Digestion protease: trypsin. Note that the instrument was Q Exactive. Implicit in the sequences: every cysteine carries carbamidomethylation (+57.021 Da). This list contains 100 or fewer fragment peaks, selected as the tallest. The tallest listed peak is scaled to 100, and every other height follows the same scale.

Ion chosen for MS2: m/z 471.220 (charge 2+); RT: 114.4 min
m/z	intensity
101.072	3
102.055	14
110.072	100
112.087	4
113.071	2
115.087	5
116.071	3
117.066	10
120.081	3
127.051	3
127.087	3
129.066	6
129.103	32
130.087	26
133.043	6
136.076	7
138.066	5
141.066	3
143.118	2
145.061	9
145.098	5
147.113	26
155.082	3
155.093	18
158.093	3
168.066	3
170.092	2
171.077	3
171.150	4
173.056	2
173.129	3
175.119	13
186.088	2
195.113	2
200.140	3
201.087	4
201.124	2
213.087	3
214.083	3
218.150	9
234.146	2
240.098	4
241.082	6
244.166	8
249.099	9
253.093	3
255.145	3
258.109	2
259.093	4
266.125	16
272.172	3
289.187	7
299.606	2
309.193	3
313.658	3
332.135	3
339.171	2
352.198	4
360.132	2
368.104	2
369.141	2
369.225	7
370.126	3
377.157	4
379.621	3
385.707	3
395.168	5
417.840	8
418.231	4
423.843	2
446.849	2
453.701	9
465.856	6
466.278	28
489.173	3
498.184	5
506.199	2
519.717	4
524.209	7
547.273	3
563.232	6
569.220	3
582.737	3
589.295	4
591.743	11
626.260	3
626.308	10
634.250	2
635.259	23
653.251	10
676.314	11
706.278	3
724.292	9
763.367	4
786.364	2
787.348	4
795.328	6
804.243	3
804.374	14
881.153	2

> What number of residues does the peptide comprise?
8 residues in total.

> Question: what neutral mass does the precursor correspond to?
940.425 Da; that is (m/z − 1.00728) times 2.

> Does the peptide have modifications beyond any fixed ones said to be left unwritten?
No reportable modification.

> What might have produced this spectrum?
HQEEEAAK 99%

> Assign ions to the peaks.
101.072 is Imm-Q, 102.055 is Imm-E, 110.072 is Imm-H, 129.103 is y1-H2O, 130.087 is y1-NH3, 147.113 is y1, 200.140 is y2-H2O, 201.087 is int EA, 201.124 is y2-NH3, 218.150 is y2, 240.098 is int QE-H2O, 241.082 is int EE-H2O, 249.099 is b2-NH3, 258.109 is int QE, 259.093 is int EE, 266.125 is b2, 289.187 is y3, 377.157 is b3-H2O, 395.168 is b3, 418.231 is y4, 506.199 is b4-H2O, 524.209 is b4, 547.273 is y5, 653.251 is b5, 676.314 is y6, 706.278 is b6-H2O, 724.292 is b6, 786.364 is y7-H2O, 787.348 is y7-NH3, 795.328 is b7, 804.374 is y7
Probably mixed in: GSSGSCDHCPPPR [z=3] - 145.061 is b2, 175.119 is y1, 272.172 is y2, 369.225 is y3, 466.278 is y4, 626.308 is y5, 763.367 is y6